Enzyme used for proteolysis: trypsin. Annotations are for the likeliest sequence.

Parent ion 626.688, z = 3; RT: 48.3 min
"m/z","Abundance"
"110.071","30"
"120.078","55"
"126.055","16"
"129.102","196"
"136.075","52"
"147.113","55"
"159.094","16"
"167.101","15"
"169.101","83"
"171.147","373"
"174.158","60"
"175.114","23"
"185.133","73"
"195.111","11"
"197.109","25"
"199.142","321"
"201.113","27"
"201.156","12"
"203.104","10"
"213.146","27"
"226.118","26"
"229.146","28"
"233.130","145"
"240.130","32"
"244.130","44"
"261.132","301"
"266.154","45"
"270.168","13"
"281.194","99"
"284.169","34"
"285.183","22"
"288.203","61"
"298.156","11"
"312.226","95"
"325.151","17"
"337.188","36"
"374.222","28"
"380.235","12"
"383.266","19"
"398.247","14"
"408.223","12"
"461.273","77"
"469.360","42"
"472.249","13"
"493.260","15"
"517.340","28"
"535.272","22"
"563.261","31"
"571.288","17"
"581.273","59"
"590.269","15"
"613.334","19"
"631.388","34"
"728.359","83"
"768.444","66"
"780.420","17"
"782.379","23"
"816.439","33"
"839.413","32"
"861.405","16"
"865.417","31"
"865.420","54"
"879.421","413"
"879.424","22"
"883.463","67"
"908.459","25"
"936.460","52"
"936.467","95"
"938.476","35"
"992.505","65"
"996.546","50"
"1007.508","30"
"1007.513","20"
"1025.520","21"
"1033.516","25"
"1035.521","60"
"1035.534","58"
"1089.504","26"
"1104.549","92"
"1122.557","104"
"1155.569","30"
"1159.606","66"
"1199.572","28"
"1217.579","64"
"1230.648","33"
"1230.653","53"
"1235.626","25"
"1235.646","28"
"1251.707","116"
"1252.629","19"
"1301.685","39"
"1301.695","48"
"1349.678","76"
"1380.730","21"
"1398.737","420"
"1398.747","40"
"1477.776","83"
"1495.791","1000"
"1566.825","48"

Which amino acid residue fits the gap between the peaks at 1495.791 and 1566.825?
A gap of 71.034 fits alanine (A), residue mass 71.037.

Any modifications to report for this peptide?
No reportable modification.

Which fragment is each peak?
* 147.11 = y1
* 461.27 = y4
* 768.44 = y7
* 883.46 = y8
* 996.55 = y9
* 1159.61 = y10
* 1230.65 = y11
* 1301.69 = y12
* 1398.74 = y13
* 1495.79 = y14
* 1566.83 = y15
* 199.14 = b2
* 312.23 = b3
* 383.27 = b4
* 129.10 = y1-18
* 244.13 = y2-17
* 1380.73 = y13-18
* 1477.78 = y14-18
* 171.15 = a2
* 195.11 = internal PP
* 337.19 = internal APPA
* 613.33 = internal PPAAYL
* 110.07 = H immonium
* 136.08 = Y immonium

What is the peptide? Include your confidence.
#1 VVIAPPAAYLDHAVSLNK (prob. 0.99)

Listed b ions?
b2, b3 and b4.